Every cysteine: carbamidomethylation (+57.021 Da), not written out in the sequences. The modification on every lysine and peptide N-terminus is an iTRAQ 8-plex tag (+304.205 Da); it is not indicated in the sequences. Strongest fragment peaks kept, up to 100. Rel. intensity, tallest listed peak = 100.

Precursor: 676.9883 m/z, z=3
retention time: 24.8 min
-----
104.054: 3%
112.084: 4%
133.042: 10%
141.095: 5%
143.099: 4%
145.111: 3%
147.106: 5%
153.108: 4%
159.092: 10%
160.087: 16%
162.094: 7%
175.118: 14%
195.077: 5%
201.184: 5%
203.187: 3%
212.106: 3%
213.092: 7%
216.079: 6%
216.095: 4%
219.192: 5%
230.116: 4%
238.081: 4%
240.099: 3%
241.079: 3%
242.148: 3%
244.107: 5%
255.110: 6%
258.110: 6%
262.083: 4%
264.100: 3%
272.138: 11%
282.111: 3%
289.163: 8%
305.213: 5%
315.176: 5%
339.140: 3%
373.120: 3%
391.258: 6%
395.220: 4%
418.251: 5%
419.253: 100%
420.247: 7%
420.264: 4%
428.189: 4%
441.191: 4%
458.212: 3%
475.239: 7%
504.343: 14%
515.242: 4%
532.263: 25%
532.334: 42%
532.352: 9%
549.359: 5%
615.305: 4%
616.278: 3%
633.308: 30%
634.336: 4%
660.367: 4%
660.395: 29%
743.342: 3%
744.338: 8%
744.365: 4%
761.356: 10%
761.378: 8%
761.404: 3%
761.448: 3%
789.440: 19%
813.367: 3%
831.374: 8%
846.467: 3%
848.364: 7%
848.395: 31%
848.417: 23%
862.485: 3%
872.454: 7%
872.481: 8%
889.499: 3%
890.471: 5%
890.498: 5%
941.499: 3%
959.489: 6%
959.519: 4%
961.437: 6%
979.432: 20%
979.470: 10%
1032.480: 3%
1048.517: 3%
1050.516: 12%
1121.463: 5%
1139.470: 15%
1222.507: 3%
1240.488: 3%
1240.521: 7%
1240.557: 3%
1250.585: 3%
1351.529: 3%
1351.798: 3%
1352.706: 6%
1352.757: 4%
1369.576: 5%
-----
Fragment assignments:
- y_1 +R, 175.118
- y_2 +N, 289.163
- y_3 +W, 475.239
- y_4 +G, 532.263
- y_5 +T, 633.308
- y_6 +Q, 761.378
- y_7 +S, 848.395
- y_8 +M, 979.432
- y_9 +C, 1139.470
- y_10 +T, 1240.521
- y_11 +E, 1369.576
- b_1 +N, 419.253
- b_2 +I, 532.334
- b_3 +Q, 660.395
- b_4 +E, 789.440
- b_5 +T, 890.498
- b_6 +C, 1050.516
- y_2-NH3, 272.138
- y_3-NH3, 458.212
- y_4-NH3, 515.242
- y_5-H2O, 615.305
- y_5-NH3, 616.278
- y_6-NH3, 744.338
- y_7-NH3, 831.374
- y_8-H2O, 961.437
- y_9-H2O, 1121.463
- y_10-H2O, 1222.507
- y_11-H2O, 1351.529
- b_5-H2O, 872.481
- b_8-H2O, 1250.585
- a_1, 391.258
- a_2, 504.343
- a_4, 761.448
- internal QE-H2O, 240.099
- internal IQ, 242.148
- internal GW, 244.107
- internal QE, 258.110
- internal TC, 262.083
- immonium M, 104.054
- immonium C(cam), 133.042
- immonium W, 159.092
- intact tag, 305.213
Candidate sequences: {"NIQETCMSQTGWNR": "99%"}
Elemental formula: C76[13C]7H133N26[15N]O28S2
Explained intensity: 64%
Bond coverage: 13 of 13
Neutral mass: 2027.943 Da

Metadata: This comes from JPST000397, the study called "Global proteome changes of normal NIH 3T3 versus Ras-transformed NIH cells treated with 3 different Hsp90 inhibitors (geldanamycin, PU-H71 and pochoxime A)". Sample origin: Mus musculus. Sample details: material: cultured fibroblast cells; time: 24 h treatment; medium: DMEM with 10% fetal bovine serum; mixed in run: normal NIH-3T3 and Ras-transformed NIH-3T3 cells treated with vehicle (DMSO), geldanamycin, PU-H71 or pochoxime A. The sample was digested using trypsin. Measurements were performed with TripleTOF 5600 as the instrument.